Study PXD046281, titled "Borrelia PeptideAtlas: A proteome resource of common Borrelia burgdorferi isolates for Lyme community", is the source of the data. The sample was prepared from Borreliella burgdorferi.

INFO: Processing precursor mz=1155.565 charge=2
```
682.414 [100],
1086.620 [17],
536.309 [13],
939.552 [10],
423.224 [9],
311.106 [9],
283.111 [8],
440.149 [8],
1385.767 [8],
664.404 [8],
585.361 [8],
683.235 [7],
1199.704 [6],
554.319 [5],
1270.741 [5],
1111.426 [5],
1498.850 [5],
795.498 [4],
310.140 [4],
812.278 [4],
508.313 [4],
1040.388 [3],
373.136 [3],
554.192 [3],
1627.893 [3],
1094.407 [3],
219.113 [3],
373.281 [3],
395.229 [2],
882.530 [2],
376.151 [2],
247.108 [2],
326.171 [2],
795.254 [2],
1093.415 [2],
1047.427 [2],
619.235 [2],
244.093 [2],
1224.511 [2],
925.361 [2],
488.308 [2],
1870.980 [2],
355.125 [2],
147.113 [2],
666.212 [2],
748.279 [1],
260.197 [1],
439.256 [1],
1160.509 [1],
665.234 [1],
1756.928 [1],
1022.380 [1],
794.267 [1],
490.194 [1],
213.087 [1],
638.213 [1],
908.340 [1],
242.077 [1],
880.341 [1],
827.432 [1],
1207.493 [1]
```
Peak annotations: y1 (147.113), y2 (260.197), y3 (373.281), y4 (488.308), y5 (585.361), y6 (682.414), y7 (795.498), y8 (882.530), y9 (939.552), y10 (1086.620), y11 (1199.704), y12 (1270.741), y13 (1385.767), y14 (1498.850), y15 (1627.893), y16 (1756.928), y17 (1870.980), b2 (311.106), b3 (440.149), b4 (554.192), b5 (683.235), b6 (812.278), b7 (925.361), b8 (1040.388), b9 (1111.426), b10 (1224.511), y6-H2O (664.404), b2-CH4SO (247.108), b3-CH4SO (376.151), b4-CH4SO (490.194), b5-CH4SO (619.235), b5-NH3 (666.212), b6-CH4SO (748.279), b6-H2O (794.267), b6-NH3 (795.254), b7-NH3 (908.340), b8-H2O (1022.380), b9-CH4SO (1047.427), b9-H2O (1093.415), b9-NH3 (1094.407), b10-CH4SO (1160.509), b10-NH3 (1207.493), a2 (283.111), int(PD) (213.087), int(EN) (244.093), int(PPD) (310.140), int(PDL) (326.171), int(ENE-H2O) (355.125), int(ENE) (373.136), int(SIPP) (395.229), int(IPPD) (423.224), int(PDLI) (439.256), int(PPDLI) (536.309)
Interpretation: M[Oxidation]YENEELDAIFGSIPPDLIK [99%]
PTMs: oxidation on M1 | Formula: C104H160N22O35S | Calculated mass: 2309.1137 Da | Intensity explained: 95% | Bonds covered: 18 of 19 | Neutral mass: 2309.115 Da | Order taken from the database: M1-Y2